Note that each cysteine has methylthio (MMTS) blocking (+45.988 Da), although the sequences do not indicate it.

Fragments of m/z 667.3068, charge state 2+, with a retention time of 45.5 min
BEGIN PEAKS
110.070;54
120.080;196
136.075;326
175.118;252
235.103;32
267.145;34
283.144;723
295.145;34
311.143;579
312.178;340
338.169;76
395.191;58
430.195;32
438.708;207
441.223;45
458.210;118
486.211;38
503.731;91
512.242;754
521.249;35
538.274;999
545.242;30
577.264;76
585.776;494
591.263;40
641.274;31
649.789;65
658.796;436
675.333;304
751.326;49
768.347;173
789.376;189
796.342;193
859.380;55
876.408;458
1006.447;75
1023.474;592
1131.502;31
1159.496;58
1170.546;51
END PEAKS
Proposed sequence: YFFSNHPEHR (99%)
Modifications: none; Calculated monoisotopic mass: 1332.6000 Da; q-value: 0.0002; Protein: GLOBIN domain-containing protein (HPBE_LOCUS15075, A0A183G1J6)
Peak identities:
110.070 imm. H
120.080 imm. F
136.075 imm. Y
175.118 y1
283.144 a2
295.145 int. FF
311.143 b2
312.178 y2
338.169 y5²⁺
395.191 y6²⁺
430.195 y7-NH3²⁺
438.708 y7²⁺
441.223 y3
458.210 b3
486.211 int. FSNH
503.731 y8-NH3²⁺
512.242 y8²⁺
521.249 y4-NH3
538.274 y4
545.242 b4
577.264 y9-NH3²⁺
585.776 y9²⁺
641.274 b5-H2O
658.796 prec-NH3²⁺
675.333 y5
768.347 a6
789.376 y6
796.342 b6
859.380 y7-NH3
876.408 y7
1006.447 y8-NH3
1023.474 y8
1131.502 a9
1159.496 b9
1170.546 y9

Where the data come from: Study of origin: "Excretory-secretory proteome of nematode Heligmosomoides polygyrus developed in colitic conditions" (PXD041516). This sample is of Heligmosomoides polygyrus bakeri origin. Sample conditions: material: excretory-secretory products; time: L4 stage (6 days post infection). Proteolysis was carried out with trypsin. Instrument used: LTQ Orbitrap Elite.